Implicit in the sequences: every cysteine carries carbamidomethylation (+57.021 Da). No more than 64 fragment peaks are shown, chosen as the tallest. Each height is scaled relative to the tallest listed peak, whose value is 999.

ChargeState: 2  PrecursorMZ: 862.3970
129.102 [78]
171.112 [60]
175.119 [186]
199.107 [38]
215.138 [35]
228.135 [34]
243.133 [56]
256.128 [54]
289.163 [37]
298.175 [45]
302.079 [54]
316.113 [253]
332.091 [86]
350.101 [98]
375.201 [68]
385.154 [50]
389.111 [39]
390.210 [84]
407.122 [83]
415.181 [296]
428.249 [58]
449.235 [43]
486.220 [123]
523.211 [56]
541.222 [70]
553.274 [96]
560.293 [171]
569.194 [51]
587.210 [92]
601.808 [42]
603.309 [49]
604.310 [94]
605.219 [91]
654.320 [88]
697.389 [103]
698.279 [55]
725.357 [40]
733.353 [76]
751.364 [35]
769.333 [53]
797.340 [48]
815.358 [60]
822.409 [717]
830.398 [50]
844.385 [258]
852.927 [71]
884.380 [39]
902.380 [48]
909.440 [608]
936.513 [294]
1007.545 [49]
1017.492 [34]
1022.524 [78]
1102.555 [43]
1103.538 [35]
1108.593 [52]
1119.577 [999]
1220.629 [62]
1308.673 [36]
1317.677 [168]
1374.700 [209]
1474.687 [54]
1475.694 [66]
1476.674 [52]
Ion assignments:
171.11	int PT-CO
175.12	y1
199.11	int PT
256.13	int GPT
289.16	y2
298.18	int PLS
332.09	b3-H2O
350.10	b3
389.11	b4-H2O
390.21	y3
407.12	b4
541.22	b6-CH4SO
553.27	y4
560.29	y10(2+)
587.21	b6-H2O
601.81	y11-H2O(2+)
605.22	b6
654.32	y5
725.36	y6
751.36	b8-CH4SO
797.34	b8-H2O
815.36	b8
822.41	y7
830.40	precursor-CH4SO(2+)
884.38	b9-H2O
909.44	y8
1022.52	y9
1102.56	y10-NH3
1119.58	y10
1220.63	y11
1317.68	y12
1374.70	y13
Sequence: DSM(+15.99)GPTPLSPATYTNR
Match probability: 90%
Mods: oxidation on M3 | Chemical formula: C72H114N20O27S | Calculated mass: 1722.7883 Da | Backbone bonds with an ion: 13 of 15 | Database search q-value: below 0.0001 | From protein: Uncharacterized protein (A0A7M7Q3P4) | Position in protein: 821-836 | Protein's organism: Nasonia vitripennis

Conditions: The origin of the sample is Nasonia vitripennis. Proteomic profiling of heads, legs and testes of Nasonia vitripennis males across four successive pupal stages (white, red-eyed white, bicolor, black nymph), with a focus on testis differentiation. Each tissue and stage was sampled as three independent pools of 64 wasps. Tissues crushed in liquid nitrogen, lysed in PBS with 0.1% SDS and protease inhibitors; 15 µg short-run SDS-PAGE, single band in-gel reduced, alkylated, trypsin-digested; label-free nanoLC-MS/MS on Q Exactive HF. Proteins were proteolysed with trypsin. MS/MS acquired on Q Exactive HF.